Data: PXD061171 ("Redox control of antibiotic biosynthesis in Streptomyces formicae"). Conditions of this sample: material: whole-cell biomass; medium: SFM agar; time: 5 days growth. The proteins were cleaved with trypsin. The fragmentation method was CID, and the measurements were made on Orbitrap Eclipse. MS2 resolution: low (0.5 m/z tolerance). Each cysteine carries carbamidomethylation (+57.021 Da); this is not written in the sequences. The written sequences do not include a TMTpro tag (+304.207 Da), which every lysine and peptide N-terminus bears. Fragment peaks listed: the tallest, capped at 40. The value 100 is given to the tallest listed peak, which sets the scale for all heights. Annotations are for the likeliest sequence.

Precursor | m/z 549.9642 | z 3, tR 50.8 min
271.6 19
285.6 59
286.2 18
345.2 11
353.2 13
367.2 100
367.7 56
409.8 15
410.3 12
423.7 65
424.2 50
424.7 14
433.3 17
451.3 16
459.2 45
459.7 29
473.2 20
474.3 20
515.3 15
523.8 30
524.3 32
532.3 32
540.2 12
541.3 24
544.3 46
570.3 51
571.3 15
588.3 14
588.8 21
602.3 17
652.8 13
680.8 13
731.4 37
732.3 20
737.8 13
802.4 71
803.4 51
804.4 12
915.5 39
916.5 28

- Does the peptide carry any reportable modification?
  Negative.

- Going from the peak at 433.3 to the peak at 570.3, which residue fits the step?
  Delta = 137.0; match: histidine (H) (residue mass 137.1).

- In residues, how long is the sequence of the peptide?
  It has 12 residues.

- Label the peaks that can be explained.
  345.2 y3, 473.2 y4, 602.3 y5, 731.4 y6, 802.4 y7, 915.5 y8, 540.2 y9^2, 433.3 b2, 570.3 b3, 285.6 b3^2, 367.2 b4^2, 423.7 b5^2, 459.2 b6^2, 524.3 b7^2, 588.8 b8^2, 652.8 b9^2, 680.8 b10^2, 737.8 b11^2, 544.3 prec-H2O^3, 571.3 b3 13C, 732.3 y6 13C, 916.5 y8 13C

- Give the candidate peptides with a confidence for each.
  AGHYLAEEQGIR, secure

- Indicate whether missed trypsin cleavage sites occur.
  No.

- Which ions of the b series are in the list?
  b2, b3, b4, b5, b6, b7, b8, b9, b10 and b11.

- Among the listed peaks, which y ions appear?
  y3, y4, y5, y6, y7, y8 and y9.